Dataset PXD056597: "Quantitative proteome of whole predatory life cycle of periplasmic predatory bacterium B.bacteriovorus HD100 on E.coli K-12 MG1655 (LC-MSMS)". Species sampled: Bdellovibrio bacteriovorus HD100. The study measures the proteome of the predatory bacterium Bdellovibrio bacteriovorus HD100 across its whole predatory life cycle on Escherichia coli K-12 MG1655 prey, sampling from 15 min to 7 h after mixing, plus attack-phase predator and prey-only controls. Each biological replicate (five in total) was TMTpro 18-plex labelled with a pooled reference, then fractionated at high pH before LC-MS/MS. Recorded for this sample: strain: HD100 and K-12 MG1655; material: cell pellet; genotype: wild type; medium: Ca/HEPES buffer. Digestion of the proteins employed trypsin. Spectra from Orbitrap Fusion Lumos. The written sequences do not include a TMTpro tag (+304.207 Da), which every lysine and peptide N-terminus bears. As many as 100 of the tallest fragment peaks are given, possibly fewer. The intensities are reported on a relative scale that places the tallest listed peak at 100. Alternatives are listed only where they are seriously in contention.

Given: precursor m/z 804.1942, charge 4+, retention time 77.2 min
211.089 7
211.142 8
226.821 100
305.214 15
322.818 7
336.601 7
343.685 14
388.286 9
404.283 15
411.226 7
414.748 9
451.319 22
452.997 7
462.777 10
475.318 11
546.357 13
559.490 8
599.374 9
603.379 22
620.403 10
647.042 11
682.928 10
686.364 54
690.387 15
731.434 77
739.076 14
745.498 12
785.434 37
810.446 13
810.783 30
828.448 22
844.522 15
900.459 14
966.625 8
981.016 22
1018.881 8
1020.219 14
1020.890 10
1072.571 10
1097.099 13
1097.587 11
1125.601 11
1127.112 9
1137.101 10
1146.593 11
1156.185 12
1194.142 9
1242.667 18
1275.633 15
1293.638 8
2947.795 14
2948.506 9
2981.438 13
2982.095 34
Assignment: VAAGQPIEAIKHDEFVDVPPSMVR (prob. 99%)
Calculated mass: 3212.7513 Da
Error: -1.1 ppm
Bonds covered: 13 of 23
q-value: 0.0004
Source protein: LexA repressor (lexA, Q6MHM9)
Organism: Bdellovibrio bacteriovorus
Precursor neutral mass: 3212.748 Da
Peak identities:
- 211.142: PI internal
- 305.214: tag ion
- 343.685: y6 2+
- 404.283: b1
- 475.318: b2
- 546.357: b3
- 603.379: b4
- 647.042: b13 3+
- 686.364: y6
- 731.434: b5
- 739.076: b15 3+
- 785.434: y7
- 810.446: b17 3+
- 810.783: b17 3+ iso1
- 828.448: y19 3+
- 900.459: y8
- 1072.571: y16 2+
- 1137.101: y17 2+
- 1146.593: y10
- 1275.633: y11